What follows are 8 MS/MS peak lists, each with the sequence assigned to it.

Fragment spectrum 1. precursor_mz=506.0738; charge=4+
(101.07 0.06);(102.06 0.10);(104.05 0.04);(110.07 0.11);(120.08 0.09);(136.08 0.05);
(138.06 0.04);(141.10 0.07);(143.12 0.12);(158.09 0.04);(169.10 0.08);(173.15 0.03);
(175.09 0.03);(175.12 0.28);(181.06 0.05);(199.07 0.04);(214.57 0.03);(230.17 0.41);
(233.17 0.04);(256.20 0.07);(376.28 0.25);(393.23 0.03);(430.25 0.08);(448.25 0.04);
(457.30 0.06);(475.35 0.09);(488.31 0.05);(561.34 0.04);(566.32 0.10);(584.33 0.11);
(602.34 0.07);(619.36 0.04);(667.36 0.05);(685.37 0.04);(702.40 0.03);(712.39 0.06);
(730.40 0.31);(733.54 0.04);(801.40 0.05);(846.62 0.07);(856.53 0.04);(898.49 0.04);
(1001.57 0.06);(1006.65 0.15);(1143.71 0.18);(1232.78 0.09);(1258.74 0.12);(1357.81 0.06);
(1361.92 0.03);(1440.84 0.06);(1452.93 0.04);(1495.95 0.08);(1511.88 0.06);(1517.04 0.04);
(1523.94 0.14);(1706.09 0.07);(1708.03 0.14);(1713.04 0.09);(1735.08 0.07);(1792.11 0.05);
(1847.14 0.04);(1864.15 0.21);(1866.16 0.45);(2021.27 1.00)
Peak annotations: 175.12 y1+ +R, 393.23 b1+ +[+229.1629]-Y, 1523.94 b7+, 1847.14 b10+ +PLL, 158.09 y1-NH3+, 1495.95 a7+, 2021.27 p+, 102.06 Imm-E, 136.08 Imm-Y, 230.17 intact tag
Possible sequences:
1. [+229.1629]-YVK[+229.1629]K[+229.1629]ETSPLLR: 0.90
Mods: a TMT 6/10/11-plex tag on the N-terminus, a TMT 6/10/11-plex tag on K3 and a TMT 6/10/11-plex tag on K4
Matched intensity: 32%
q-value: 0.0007
Protein match: Protein salvador homolog 1 (SAV1, Q9H4B6)
Precursor neutral mass: 2020.266 Da

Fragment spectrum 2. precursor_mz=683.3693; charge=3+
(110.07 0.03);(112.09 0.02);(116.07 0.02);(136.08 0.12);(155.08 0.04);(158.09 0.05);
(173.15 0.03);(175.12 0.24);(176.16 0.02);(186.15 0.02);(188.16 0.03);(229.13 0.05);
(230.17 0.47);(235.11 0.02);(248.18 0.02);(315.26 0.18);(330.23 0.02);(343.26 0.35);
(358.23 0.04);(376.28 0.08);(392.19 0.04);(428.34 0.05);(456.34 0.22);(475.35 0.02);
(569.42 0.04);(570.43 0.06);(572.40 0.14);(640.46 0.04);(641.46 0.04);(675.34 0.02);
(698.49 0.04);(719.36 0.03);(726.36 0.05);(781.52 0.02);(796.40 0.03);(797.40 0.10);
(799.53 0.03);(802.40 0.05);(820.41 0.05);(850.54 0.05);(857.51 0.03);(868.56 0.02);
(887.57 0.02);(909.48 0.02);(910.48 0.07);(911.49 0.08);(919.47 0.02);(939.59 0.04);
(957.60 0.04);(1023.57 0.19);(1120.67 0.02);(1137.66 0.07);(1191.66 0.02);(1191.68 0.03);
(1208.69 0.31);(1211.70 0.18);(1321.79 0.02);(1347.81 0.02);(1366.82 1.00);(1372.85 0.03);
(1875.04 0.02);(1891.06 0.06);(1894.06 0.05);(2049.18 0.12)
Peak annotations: 376.28 y1+ +K[+229.1629], 475.35 y2+ +V, 572.40 y3+ +P, 857.51 y6+ +PGM, 719.36 b4+, 820.41 b5+ +T, 919.47 b6+ +V, 802.40 b5-H2O+, 230.17 intact tag
Possible sequences:
1. [+229.1629]-SC[+57.0215]LETVASNPGMPVK[+229.1629]: 0.90
Mods: a TMT 6/10/11-plex tag on the N-terminus, carbamidomethylation on C2 and a TMT 6/10/11-plex tag on K15
Matched intensity: 16%
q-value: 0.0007
Protein match: Serine/threonine-protein kinase greatwall (MASTL, Q96GX5)
Precursor neutral mass: 2047.086 Da

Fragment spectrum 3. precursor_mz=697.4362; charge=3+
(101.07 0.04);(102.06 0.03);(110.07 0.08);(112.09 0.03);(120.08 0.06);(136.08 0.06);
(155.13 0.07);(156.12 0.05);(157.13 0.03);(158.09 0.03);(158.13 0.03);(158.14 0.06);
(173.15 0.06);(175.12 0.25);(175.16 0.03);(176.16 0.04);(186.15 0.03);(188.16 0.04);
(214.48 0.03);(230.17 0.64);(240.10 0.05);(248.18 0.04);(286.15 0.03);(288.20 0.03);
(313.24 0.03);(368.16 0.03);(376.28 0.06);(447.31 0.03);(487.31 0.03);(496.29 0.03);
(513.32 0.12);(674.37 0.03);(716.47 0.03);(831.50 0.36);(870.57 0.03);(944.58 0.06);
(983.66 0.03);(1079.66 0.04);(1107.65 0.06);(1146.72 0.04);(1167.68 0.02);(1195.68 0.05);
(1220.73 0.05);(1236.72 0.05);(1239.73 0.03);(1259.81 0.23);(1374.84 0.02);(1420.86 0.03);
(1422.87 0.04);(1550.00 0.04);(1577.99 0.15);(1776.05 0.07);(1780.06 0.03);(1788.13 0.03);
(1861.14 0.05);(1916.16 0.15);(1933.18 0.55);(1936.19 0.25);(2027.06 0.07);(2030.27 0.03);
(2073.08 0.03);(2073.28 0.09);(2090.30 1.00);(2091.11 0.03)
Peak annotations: 175.12 y1+ +R, 513.32 y4+ +PIQ, 870.57 y5+ +K[+229.1629], 983.66 y6+ +L, 1146.72 y7+ +Y, 1259.81 y8+ +L, 1374.84 y9+ +D, 716.47 b2+ +[+229.1629]-K[+229.1629]E, 831.50 b3+ +D, 944.58 b4+ +L, 1107.65 b5+ +Y, 1220.73 b6+ +L, 1577.99 b7+ +K[+229.1629], 1788.13 b9+ +PI, 158.09 y1-NH3+, 286.15 y2-NH3+, 496.29 y4-NH3+, 1079.66 a5+, 1550.00 a7+, 2090.30 p+, 101.07 Imm-Q, 102.06 Imm-E, 112.09 Imm-R-NH3, 136.08 Imm-Y, 230.17 intact tag
Possible sequences:
1. [+229.1629]-K[+229.1629]EDLYLK[+229.1629]PIQR: 0.99
Mods: a TMT 6/10/11-plex tag on the N-terminus, a TMT 6/10/11-plex tag on K1 and a TMT 6/10/11-plex tag on K7
Matched intensity: 58%
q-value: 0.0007
Protein match: Elongation factor 2 (EEF2, P13639)
Precursor neutral mass: 2089.287 Da

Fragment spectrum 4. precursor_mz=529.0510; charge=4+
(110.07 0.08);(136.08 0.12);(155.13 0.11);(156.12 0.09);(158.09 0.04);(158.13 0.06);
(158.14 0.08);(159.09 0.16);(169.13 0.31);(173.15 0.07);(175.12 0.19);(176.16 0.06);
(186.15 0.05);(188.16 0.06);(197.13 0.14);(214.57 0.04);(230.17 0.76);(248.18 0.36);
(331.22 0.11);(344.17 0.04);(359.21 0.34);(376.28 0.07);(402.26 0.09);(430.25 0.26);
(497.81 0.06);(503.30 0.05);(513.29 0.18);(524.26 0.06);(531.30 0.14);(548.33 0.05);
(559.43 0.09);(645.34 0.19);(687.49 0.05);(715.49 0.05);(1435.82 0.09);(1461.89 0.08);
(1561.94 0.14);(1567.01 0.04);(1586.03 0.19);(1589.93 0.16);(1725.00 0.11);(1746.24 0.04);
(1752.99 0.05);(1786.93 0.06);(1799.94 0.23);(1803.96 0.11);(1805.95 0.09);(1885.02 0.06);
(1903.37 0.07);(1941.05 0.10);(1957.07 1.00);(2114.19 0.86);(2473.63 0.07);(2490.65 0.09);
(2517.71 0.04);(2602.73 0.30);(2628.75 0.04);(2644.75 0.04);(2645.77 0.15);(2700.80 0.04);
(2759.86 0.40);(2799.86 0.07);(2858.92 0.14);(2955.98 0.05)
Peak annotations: 175.12 y1+ +R, 524.26 y3+ +YW, 715.49 b2+ +[+229.1629]-K[+229.1629]Q, 1589.93 b7+, 1752.99 b8+ +Y, 158.09 y1-NH3+, 344.17 y2-NH3+, 559.43 a1+, 687.49 a2+, 1561.94 a7+, 1725.00 a8+, 136.08 Imm-Y, 159.09 Imm-W, 230.17 intact tag
Possible sequences:
1. [+229.1629]-K[+229.1629]QMQK[+229.1629]EEYWR: 0.90
Mods: a TMT 6/10/11-plex tag on the N-terminus, a TMT 6/10/11-plex tag on K1 and a TMT 6/10/11-plex tag on K5
Matched intensity: 21%
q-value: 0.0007
Protein match: Zinc finger RNA-binding protein (ZFR, Q96KR1)
Precursor neutral mass: 2112.175 Da

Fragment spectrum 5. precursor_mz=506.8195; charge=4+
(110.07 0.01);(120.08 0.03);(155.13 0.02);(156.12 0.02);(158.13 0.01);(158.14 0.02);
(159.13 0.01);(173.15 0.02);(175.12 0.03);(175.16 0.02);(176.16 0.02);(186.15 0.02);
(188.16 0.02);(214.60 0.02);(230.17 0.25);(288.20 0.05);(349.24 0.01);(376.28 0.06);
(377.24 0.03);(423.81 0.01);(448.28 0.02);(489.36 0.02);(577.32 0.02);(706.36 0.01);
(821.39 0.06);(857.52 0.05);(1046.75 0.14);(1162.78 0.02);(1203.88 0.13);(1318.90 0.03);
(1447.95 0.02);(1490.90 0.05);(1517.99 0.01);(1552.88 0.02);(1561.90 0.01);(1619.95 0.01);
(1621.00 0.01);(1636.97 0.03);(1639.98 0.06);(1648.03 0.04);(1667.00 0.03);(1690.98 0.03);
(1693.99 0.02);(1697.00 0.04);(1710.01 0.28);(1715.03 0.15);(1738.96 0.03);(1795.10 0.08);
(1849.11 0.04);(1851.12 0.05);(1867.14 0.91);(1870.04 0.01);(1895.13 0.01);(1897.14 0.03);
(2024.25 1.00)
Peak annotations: 376.28 y1+ +K[+229.1629], 489.36 y2+ +L, 423.81 y3++ +K[+229.1629], 1203.88 y4+ +K[+229.1629], 1318.90 y5+ +D, 1447.95 y6+ +E, 1648.03 y8+ +AE, 377.24 b1+ +[+229.1629]-F, 448.28 b2+ +A, 577.32 b3+ +E, 706.36 b4+ +E, 821.39 b5+ +D, 349.24 a1+, 2024.25 p+, 120.08 Imm-F, 230.17 intact tag
Possible sequences:
1. [+229.1629]-FAEEDK[+229.1629]K[+229.1629]LK[+229.1629]: 0.90
Mods: a TMT 6/10/11-plex tag on the N-terminus, a TMT 6/10/11-plex tag on K6, a TMT 6/10/11-plex tag on K7 and a TMT 6/10/11-plex tag on K9
Matched intensity: 42%
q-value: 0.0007
Protein match: Endoplasmic reticulum chaperone BiP (HSPA5, P11021)
Precursor neutral mass: 2023.249 Da

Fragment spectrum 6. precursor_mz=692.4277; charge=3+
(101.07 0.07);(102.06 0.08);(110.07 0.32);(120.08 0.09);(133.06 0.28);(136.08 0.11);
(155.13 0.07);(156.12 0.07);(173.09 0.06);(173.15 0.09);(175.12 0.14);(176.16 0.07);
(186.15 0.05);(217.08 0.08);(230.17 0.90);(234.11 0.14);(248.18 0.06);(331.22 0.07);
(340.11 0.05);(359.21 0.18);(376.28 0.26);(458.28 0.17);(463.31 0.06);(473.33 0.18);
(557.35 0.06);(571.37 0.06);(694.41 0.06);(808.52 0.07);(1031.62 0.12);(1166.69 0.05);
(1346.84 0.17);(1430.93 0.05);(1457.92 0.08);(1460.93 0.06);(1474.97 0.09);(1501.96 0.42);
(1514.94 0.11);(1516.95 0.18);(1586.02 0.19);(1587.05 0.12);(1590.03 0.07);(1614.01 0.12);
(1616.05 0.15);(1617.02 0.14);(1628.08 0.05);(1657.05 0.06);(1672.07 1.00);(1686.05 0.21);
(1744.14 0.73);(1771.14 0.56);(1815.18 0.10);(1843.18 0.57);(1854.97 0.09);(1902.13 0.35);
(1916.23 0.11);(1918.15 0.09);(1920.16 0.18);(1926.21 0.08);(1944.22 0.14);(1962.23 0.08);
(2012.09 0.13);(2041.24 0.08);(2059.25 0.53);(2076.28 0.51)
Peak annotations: 133.06 y1+ +N, 234.11 y2+ +T, 359.21 b1+ +[+229.1629]-E, 458.28 b2+ +V, 571.37 b3+ +L, 1501.96 b7+, 1672.07 b9+ +LG, 1771.14 b10+ +V, 217.08 y2-NH3+, 331.22 a1+, 102.06 Imm-E, 230.17 intact tag
Possible sequences:
1. [+229.1629]-EVLK[+229.1629]SK[+229.1629]ELGVATN: 0.99
Mods: a TMT 6/10/11-plex tag on the N-terminus, a TMT 6/10/11-plex tag on K4 and a TMT 6/10/11-plex tag on K6
Matched intensity: 34%
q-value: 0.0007
Protein match: Bifunctional methylenetetrahydrofolate dehydrogenase/cyclohydrolase, mitochondrial (MTHFD2, P13995)
Precursor neutral mass: 2074.261 Da

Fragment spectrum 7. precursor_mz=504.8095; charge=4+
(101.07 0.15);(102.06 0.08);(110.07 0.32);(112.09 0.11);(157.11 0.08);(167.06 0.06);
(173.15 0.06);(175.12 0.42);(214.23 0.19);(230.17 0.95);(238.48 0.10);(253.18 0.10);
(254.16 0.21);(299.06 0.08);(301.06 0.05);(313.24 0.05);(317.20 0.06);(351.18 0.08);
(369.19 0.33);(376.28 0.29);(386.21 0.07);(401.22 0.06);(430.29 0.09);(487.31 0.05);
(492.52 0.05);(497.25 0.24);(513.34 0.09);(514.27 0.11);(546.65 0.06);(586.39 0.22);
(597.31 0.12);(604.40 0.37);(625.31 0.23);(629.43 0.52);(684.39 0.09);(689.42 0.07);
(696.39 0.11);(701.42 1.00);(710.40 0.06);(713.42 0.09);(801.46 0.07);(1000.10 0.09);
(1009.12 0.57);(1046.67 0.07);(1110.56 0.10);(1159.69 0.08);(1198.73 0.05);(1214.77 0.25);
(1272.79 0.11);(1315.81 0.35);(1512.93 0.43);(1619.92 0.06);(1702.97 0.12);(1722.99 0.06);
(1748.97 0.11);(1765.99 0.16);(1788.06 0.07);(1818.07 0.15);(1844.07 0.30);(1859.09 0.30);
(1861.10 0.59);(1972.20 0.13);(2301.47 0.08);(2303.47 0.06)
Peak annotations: 376.28 y1+ +K[+229.1629], 689.42 y4+ +NAQ, 1046.67 y5+ +K[+229.1629], 1214.77 y7+ +PA, 1315.81 y8+ +T, 317.20 b1+ +[+229.1629]-S, 430.29 b2+ +I, 586.39 b3+ +R, 701.42 b4+ +D, 487.31 y2-NH3+, 684.39 b4-NH3+, 101.07 Imm-Q, 112.09 Imm-R-NH3, 230.17 intact tag
Possible sequences:
1. [+229.1629]-SIRDTPAK[+229.1629]NAQK[+229.1629]: 0.99
Mods: a TMT 6/10/11-plex tag on the N-terminus, a TMT 6/10/11-plex tag on K8 and a TMT 6/10/11-plex tag on K12
Matched intensity: 32%
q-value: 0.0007
Protein match: Nucleophosmin (NPM1, P06748)
Precursor neutral mass: 2015.209 Da

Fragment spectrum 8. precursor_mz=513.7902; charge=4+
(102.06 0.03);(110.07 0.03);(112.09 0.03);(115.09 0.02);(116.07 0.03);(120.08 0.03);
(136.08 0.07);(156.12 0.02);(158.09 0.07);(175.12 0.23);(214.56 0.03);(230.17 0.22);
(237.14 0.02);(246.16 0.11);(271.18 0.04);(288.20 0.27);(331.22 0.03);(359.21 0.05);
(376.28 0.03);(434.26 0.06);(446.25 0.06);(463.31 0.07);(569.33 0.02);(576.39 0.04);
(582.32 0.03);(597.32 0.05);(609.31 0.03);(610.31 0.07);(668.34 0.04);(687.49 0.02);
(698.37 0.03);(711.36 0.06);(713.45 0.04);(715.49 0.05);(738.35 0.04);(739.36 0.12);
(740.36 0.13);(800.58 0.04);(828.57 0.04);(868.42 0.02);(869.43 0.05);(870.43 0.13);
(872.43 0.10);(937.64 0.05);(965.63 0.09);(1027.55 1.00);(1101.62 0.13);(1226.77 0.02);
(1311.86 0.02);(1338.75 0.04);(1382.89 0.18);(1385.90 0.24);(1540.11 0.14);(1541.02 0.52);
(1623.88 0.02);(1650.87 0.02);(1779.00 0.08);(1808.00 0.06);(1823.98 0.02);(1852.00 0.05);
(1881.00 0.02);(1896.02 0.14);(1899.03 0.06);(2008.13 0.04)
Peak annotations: 175.12 y1+ +R, 246.16 y2+ +A, 1101.62 y8+, 434.26 b2+ +[+229.1629]-GF, 597.32 b3+ +Y, 698.37 b4+ +T, 158.09 y1-NH3+, 569.33 a3+, 102.06 Imm-E, 112.09 Imm-R-NH3, 120.08 Imm-F, 136.08 Imm-Y, 230.17 intact tag
Possible sequences:
1. [+229.1629]-GFYTPRPGK[+229.1629]NTEAR: 0.90
Mods: a TMT 6/10/11-plex tag on the N-terminus and a TMT 6/10/11-plex tag on K9
Matched intensity: 19%
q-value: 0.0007
Protein match: E3 ubiquitin-protein ligase UBR5 (UBR5, O95071)
Precursor neutral mass: 2051.132 Da

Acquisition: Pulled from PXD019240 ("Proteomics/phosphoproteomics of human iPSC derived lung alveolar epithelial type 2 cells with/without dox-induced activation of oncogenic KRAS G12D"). Sample origin: Homo sapiens. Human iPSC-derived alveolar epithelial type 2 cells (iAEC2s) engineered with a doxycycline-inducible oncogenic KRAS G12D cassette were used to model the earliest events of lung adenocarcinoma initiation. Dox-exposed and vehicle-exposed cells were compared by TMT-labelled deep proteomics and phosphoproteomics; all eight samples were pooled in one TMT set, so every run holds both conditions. Proteins were subjected to digestion with trypsin. MS instrument: Q Exactive HF-X. Note that fragments of known charge are reported as if singly charged.